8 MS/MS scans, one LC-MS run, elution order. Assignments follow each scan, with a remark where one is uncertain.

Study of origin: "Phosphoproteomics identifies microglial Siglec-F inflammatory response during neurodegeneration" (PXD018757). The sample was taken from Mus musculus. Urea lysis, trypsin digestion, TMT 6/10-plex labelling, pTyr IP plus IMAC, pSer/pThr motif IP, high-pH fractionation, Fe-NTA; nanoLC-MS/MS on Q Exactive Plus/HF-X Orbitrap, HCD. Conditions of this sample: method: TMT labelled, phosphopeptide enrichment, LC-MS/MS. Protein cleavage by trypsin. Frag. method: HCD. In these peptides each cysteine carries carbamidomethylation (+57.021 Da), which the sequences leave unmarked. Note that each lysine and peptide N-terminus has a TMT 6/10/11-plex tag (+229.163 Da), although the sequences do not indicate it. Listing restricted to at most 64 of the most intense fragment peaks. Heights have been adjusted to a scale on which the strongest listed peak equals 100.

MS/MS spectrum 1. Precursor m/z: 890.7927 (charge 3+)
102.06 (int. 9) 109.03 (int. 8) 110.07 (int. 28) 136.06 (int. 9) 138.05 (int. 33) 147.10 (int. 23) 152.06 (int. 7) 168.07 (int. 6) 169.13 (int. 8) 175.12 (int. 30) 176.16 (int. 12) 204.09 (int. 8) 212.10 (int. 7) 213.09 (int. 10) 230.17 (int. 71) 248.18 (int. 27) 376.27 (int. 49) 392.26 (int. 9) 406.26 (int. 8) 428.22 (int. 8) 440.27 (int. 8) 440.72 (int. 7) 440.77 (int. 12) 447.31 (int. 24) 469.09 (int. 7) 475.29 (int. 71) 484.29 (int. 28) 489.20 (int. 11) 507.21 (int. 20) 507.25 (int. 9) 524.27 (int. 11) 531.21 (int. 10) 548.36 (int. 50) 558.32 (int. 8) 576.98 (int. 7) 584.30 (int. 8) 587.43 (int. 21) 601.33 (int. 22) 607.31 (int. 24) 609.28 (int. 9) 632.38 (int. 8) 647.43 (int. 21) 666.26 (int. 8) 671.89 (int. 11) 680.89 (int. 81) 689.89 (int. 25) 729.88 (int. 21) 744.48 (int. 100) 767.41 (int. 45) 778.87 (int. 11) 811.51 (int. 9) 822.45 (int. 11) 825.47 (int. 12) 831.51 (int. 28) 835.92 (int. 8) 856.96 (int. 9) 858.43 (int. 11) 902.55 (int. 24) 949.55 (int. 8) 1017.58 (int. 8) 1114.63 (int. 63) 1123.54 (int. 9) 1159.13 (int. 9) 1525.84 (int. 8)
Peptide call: KSHS(ph)S(ph)PSLNPDASPVTAK
Match probability: 85%
Close rivals: KSHS(ph)SPS(ph)LNPDASPVTAK (confidence 10%)
Localization is not certain.
Ion assignments (top candidate):
110.07  Imm-H
230.17  cleaved tag
376.27  y1
406.26  b3^2
440.77  b4-98^2
447.31  y2
524.27  b5-98^2
548.36  y3
587.43  b1
647.43  y4
729.88  b9-98^2
744.48  y5
778.87  b9^2
811.51  b3
831.51  y6
835.92  b11-98^2
902.55  y7
1017.58  y8
1114.63  y9
1525.84  y13

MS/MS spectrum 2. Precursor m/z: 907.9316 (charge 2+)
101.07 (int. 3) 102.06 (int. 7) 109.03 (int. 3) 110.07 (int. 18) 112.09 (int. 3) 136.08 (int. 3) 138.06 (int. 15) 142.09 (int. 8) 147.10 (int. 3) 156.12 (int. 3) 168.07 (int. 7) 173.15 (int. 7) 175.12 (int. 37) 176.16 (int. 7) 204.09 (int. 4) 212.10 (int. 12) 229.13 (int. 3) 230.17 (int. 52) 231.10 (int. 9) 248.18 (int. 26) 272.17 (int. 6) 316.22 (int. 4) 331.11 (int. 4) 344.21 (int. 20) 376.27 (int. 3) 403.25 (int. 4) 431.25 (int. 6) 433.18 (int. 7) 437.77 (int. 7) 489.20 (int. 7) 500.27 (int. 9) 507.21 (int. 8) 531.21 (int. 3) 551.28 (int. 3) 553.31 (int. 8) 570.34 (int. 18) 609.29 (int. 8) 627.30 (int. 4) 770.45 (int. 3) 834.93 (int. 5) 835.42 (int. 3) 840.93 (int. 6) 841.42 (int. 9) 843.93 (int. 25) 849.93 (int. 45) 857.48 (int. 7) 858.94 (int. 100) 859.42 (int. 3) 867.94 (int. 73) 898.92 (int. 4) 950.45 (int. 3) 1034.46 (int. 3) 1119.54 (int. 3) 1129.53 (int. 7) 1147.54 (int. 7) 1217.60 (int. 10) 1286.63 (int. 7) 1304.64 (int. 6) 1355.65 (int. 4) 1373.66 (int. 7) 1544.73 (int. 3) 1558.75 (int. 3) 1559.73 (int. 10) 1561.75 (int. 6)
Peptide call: NSS(ph)GSSESSLPNLAR
Match probability: 75%
Close rivals: NS(ph)SGSSESSLPNLAR (confidence 10%); NSSGSS(ph)ESSLPNLAR (confidence 5%); NSSGS(ph)SESSLPNLAR (confidence 5%)
Localization is not certain.
Ion assignments (top candidate):
102.06  Imm-E
112.09  Imm-R-17
175.12  y1
229.13  y2-17
230.17  cleaved tag
316.22  a1
344.21  b1
403.25  a2
431.25  b2
500.27  b3-98
553.31  y5-17
570.34  y5
770.45  y7
857.48  y8
858.94  precursor-98^2
898.92  precursor-18^2
1034.46  b9-98
1147.54  b10-98
1217.60  y12
1286.63  y13-98
1373.66  y14-98

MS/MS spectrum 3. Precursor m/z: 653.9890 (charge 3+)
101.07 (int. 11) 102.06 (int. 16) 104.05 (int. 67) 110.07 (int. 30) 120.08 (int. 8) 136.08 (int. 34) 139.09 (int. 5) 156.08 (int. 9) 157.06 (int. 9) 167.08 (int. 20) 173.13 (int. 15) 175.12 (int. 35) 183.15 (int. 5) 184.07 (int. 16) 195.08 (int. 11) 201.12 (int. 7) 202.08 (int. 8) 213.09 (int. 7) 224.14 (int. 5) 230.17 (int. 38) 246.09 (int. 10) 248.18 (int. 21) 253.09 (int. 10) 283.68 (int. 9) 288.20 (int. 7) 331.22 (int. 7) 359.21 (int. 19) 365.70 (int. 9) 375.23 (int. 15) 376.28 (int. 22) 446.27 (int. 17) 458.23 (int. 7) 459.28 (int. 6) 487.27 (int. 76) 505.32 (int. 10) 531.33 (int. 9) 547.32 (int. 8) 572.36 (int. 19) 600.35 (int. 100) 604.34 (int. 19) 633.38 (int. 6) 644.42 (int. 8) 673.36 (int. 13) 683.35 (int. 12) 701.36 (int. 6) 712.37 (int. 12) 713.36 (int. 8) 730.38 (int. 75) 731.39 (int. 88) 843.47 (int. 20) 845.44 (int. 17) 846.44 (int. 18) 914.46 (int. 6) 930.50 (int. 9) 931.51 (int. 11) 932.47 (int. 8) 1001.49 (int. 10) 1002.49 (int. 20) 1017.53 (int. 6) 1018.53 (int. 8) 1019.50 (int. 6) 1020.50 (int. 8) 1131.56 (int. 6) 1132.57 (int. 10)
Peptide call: EQLMNSSLGS(ph)GTASLR
Match probability: 99%
Close rivals: none found
Ion assignments:
101.07  Imm-Q
102.06  Imm-E
104.05  Imm-M
173.13  int SL-28
175.12  y1
184.07  int NS-18
201.12  int SL
202.08  int NS
230.17  cleaved tag
246.09  int MN
288.20  y2
331.22  a1
359.21  b1
365.70  y8-98^2
375.23  y3
446.27  y4
459.28  a2
487.27  b2
547.32  y5
572.36  a3
600.35  b3
604.34  y6
673.36  y7-98
730.38  y8-98
731.39  b4
843.47  y9-98
845.44  b5
846.44  b5 13C
914.46  b6-18
930.50  y10-98
932.47  b6
1001.49  b7-18
1017.53  y11-98
1019.50  b7
1131.56  y12-98

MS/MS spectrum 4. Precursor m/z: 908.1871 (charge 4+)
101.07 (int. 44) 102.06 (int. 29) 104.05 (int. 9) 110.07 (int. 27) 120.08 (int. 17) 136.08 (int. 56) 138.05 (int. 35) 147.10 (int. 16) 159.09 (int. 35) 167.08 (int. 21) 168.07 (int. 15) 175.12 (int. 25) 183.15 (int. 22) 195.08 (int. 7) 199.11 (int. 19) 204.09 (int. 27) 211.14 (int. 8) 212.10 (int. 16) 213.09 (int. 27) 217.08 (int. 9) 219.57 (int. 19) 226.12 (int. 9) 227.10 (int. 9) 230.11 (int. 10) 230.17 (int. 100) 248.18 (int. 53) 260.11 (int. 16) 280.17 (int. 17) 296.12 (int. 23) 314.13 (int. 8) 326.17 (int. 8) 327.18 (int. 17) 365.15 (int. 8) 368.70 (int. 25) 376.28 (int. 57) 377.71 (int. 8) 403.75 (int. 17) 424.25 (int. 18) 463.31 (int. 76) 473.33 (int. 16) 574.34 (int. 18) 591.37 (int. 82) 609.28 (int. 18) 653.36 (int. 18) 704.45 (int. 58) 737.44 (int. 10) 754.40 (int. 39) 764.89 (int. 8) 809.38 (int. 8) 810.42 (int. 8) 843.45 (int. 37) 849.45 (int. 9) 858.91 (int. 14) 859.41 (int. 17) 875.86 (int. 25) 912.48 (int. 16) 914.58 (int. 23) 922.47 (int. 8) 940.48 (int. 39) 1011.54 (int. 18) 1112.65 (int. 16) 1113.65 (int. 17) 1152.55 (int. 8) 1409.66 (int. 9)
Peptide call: GHTQTWPDTSS(ph)PEVMQTQVES(ph)PLLQSK
Match probability: 50%
Close rivals: GHTQTWPDTS(ph)SPEVMQTQVES(ph)PLLQSK (confidence 15%); GHTQTWPDT(ph)SSPEVMQTQVES(ph)PLLQSK (confidence 10%); GHTQTWPDTSSPEVMQT(ph)QVES(ph)PLLQSK (confidence 5%)
Localization is not certain.
Ion assignments (top candidate):
101.07  Imm-Q
102.06  Imm-E
104.05  Imm-M
110.07  Imm-H
159.09  Imm-W
230.17  cleaved tag
296.12  int PDT-18
314.13  int PDT
326.17  int PEV
327.18  b4^2
368.70  b5-18^2
376.28  y1
377.71  b5^2
424.25  b2
463.31  y2
574.34  y3-17
591.37  y3
653.36  b4
704.45  y4
754.40  b5
914.58  y6
922.47  b6-18
940.48  b6
1112.65  y8-98
1113.65  y8-98 13C
1152.55  b8
1409.66  b11-98

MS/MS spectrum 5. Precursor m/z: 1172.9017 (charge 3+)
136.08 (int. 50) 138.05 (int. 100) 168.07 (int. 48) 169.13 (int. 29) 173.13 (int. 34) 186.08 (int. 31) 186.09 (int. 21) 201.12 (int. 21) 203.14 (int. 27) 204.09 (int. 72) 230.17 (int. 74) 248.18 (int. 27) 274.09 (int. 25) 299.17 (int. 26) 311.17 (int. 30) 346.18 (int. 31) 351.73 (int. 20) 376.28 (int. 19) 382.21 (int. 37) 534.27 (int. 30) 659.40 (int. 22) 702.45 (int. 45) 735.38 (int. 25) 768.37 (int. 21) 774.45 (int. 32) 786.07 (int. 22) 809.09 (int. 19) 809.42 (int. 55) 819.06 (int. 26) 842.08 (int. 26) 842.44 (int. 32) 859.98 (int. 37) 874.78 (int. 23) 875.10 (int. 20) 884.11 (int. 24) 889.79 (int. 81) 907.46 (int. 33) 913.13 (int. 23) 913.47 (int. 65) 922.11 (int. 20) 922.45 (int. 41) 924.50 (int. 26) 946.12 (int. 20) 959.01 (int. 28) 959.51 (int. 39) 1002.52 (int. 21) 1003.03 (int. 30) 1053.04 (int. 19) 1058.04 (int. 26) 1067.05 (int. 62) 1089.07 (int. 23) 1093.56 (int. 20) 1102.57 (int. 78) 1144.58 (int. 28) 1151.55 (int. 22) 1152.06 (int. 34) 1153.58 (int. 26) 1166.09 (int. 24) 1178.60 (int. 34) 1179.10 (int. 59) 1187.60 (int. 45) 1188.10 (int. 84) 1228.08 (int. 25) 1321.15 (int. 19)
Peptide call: KDKEETEGNES(ph)SEATS(ph)PVNAIYSLA
Match probability: 50%
Close rivals: KDKEETEGNESS(ph)EATS(ph)PVNAIYSLA (confidence 15%); KDKEETEGNES(ph)SEATSPVNAIYS(ph)LA (confidence 10%); KDKEETEGNES(ph)SEAT(ph)SPVNAIYSLA (confidence 5%)
Localization is not certain.
Ion assignments (top candidate):
136.08  Imm-Y
203.14  y2
230.17  cleaved tag
299.17  int NAI
311.17  int PVN
351.73  b2^2
382.21  int PVNA
659.40  b5^2
702.45  b2
774.45  b7^2
859.98  b9^2
924.50  b10^2
959.01  b11-98^2
959.51  b11-98^2 13C
1002.52  b12-98^2
1067.05  b13-98^2
1102.57  b14-98^2
1151.55  b14^2
1152.06  b14^2 13C

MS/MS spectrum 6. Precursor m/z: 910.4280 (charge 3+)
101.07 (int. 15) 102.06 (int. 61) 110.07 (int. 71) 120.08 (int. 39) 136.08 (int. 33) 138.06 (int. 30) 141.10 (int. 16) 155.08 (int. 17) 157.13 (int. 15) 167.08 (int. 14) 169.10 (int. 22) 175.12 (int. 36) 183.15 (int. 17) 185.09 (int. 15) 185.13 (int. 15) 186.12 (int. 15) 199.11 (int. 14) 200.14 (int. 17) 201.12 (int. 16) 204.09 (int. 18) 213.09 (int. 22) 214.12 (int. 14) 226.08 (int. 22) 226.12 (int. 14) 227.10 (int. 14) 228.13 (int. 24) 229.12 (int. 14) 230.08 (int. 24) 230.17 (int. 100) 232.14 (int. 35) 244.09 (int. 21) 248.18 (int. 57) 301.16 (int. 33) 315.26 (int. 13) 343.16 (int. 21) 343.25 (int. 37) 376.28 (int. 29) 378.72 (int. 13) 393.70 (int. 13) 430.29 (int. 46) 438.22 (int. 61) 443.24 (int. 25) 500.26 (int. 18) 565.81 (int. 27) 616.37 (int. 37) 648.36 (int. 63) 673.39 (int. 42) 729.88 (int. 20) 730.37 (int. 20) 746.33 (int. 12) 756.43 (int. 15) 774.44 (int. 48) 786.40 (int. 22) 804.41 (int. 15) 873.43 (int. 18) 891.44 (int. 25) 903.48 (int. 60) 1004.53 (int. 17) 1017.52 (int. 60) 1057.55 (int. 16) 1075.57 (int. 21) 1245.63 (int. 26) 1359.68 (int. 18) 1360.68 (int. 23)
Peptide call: LSWGTENLDNVALSSS(ph)PIHS(ph)GR
Match probability: 70%
Close rivals: LSWGTENLDNVALS(ph)SSPIHS(ph)GR (confidence 15%); LSWGTENLDNVALSS(ph)SPIHS(ph)GR (confidence 15%)
Localization is not certain.
Ion assignments (top candidate):
102.06  Imm-E
110.07  Imm-H
157.13  int AL-28
175.12  y1
185.13  int AL
186.12  int NV-28
200.14  int NL-28
201.12  int LS
214.12  int NV
226.08  int EN-18
228.13  int NL
229.12  int LD
230.08  int DN
230.17  cleaved tag
232.14  y2
244.09  int EN
301.16  y3-98
315.26  a1
343.16  int NLD
343.25  b1
430.29  b2
438.22  y4-98
616.37  b3
648.36  y6-98
673.39  b4
746.33  y6
756.43  b5-18
774.44  b5
903.48  b6
1017.52  b7
1245.63  b9
1359.68  b10
1360.68  b10 13C

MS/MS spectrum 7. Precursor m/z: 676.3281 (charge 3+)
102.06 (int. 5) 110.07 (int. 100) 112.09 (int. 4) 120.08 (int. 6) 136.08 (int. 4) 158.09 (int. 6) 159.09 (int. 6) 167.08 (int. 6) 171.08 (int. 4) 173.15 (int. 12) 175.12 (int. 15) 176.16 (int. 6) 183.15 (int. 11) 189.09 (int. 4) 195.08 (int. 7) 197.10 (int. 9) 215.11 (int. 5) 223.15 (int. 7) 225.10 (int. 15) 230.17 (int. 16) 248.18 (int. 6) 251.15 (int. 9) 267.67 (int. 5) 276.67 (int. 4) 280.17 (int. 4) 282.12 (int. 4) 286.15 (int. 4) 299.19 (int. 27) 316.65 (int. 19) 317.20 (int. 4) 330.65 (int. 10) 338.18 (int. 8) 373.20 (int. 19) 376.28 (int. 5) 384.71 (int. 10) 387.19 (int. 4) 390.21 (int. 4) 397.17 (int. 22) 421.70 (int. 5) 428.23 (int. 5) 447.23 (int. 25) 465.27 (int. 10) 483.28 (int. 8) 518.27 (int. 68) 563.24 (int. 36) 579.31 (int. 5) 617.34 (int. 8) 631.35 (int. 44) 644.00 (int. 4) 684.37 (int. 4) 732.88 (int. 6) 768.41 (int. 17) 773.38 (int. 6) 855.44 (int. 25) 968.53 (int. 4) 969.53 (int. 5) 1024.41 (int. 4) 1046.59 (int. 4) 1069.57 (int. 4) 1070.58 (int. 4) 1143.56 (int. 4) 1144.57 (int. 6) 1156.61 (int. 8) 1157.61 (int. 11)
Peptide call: S(ph)PS(ph)PISTLSHLAGSAGR
Match probability: 99%
Close rivals: none found
Ion assignments:
110.07  Imm-H
112.09  Imm-R-17
158.09  y1-17
171.08  int ST-18
175.12  y1
189.09  int ST
197.10  int SH-28
215.11  y2-17
223.15  int HL-28
225.10  int SH
230.17  cleaved tag
251.15  int HL
286.15  y3-17
338.18  int LSH
384.71  y8^2
390.21  y4
397.17  b1
428.23  y9^2
447.23  y5
518.27  y6
563.24  b3-98
631.35  y7
768.41  y8
773.38  b5-98
855.44  y9
968.53  y10
1069.57  y11
1070.58  y11 13C
1156.61  y12
1157.61  y12 13C

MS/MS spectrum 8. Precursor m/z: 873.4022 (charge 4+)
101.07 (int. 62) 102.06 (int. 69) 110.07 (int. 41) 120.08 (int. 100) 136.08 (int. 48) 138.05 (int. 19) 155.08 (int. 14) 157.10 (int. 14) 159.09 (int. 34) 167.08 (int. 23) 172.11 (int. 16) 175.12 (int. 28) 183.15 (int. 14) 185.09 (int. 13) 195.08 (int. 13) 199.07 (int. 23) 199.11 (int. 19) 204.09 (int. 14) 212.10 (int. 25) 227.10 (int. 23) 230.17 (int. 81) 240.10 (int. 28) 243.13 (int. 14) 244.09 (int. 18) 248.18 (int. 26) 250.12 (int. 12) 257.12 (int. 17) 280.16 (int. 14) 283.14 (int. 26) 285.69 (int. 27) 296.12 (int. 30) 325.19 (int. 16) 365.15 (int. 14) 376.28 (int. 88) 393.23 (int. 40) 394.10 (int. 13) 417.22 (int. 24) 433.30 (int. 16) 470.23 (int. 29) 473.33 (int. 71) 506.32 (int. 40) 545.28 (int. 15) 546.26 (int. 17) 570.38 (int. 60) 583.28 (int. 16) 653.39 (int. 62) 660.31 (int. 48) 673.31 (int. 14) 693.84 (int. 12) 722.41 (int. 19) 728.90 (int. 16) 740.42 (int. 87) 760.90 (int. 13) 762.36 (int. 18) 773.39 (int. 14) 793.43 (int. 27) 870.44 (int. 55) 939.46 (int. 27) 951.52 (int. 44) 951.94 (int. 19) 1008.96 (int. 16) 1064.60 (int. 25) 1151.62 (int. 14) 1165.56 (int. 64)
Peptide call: YIFSPGGLSES(ph)PGQLEQQPES(ph)PLNENQR
Match probability: 95%
Close rivals: YIFSPGGLS(ph)ESPGQLEQQPES(ph)PLNENQR (confidence 5%)
Localization is not certain.
Ion assignments (top candidate):
101.07  Imm-Q
102.06  Imm-E
120.08  Imm-F
136.08  Imm-Y
155.08  int PG
157.10  int SP-28
167.08  int SP-18
175.12  y1
185.09  int SP
199.11  int PE-28
212.10  int PGG
227.10  int PE
230.17  cleaved tag
243.13  int LE
244.09  int NE
257.12  int QQ
283.14  int PGQ
325.19  int PLN
393.23  b1
394.10  int ES(ph)P
417.22  y3
470.23  y8-98^2
506.32  b2
546.26  y4
583.28  y10-98^2
653.39  b3
660.31  y5
722.41  b4-18
740.42  b4
773.39  y6
870.44  y7
939.46  y8-98
951.52  b7
1064.60  b8
1151.62  b9
1165.56  y10-98